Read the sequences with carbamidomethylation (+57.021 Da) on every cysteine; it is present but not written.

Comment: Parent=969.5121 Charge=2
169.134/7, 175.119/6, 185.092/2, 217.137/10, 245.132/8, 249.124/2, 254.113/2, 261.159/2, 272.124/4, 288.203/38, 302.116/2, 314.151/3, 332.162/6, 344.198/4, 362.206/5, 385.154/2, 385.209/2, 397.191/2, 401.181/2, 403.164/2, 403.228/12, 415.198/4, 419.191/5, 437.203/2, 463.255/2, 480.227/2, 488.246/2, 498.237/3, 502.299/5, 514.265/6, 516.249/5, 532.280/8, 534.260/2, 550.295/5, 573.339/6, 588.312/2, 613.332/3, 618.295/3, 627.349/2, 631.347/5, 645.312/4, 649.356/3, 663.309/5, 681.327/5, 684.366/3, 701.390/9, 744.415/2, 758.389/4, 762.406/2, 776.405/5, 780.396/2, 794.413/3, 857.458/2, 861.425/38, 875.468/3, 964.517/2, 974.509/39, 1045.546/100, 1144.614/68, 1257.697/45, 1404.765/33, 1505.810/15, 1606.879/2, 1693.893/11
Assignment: LMSTTFLVAICQAVDLR - 99%
Modified residues: only the fixed ones; Theoretical neutral mass: 1937.0114 Da; Matched intensity: 83%; Backbone bonds with an ion: 15 of 16; Neutral mass: 1937.010 Da; Order not shown by the fragments: L1-M2
Peak identities:
169.134/7 <unknown>, 175.119/6 <y1>, 185.092/2 <unknown>, 217.137/10 <a2>, 245.132/8 <b2>, 249.124/2 <internal TF>, 254.113/2 <unknown>, 261.159/2 <internal FL>, 272.124/4 <unknown>, 288.203/38 <y2>, 302.116/2 <unknown>, 314.151/3 <b3-H2O>, 332.162/6 <b3>, 344.198/4 <internal TFL-H2O>, 362.206/5 <internal TFL>, 385.154/2 <unknown>, 385.209/2 <unknown>, 397.191/2 <unknown>, 401.181/2 <unknown>, 403.164/2 <unknown>, 403.228/12 <y3>, 415.198/4 <b4-H2O>, 419.191/5 <unknown>, 437.203/2 <internal STTF>, 463.255/2 <internal TTFL>, 480.227/2 <unknown>, 488.246/2 <unknown>, 498.237/3 <unknown>, 502.299/5 <y4>, 514.265/6 <unknown>, 516.249/5 <b5-H2O>, 532.280/8 <unknown>, 534.260/2 <b5>, 550.295/5 <unknown>, 573.339/6 <y5>, 588.312/2 <unknown>, 613.332/3 <unknown>, 618.295/3 <unknown>, 627.349/2 <unknown>, 631.347/5 <unknown>, 645.312/4 <unknown>, 649.356/3 <unknown>, 663.309/5 <unknown>, 681.327/5 <b6>, 684.366/3 <y6-NH3>, 701.390/9 <y6>, 744.415/2 <unknown>, 758.389/4 <unknown>, 762.406/2 <unknown>, 776.405/5 <b7-H2O>, 780.396/2 <unknown>, 794.413/3 <b7>, 857.458/2 <unknown>, 861.425/38 <y7>, 875.468/3 <b8-H2O>, 964.517/2 <b9>, 974.509/39 <y8>, 1045.546/100 <y9>, 1144.614/68 <y10>, 1257.697/45 <y11>, 1404.765/33 <y12>, 1505.810/15 <y13>, 1606.879/2 <unknown>, 1693.893/11 <y15>

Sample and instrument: The material is from Arabidopsis thaliana. Sample details: strain: Col-0; material: root; treatment: biotin 150 µM, 1 h; extract: streptavidin pull-down of biotinylated proteins. enzyme=trypsin. Mass spectrometer: Q Exactive HF. Fragment peaks have been charge-reduced to 1+ wherever their charge could be determined.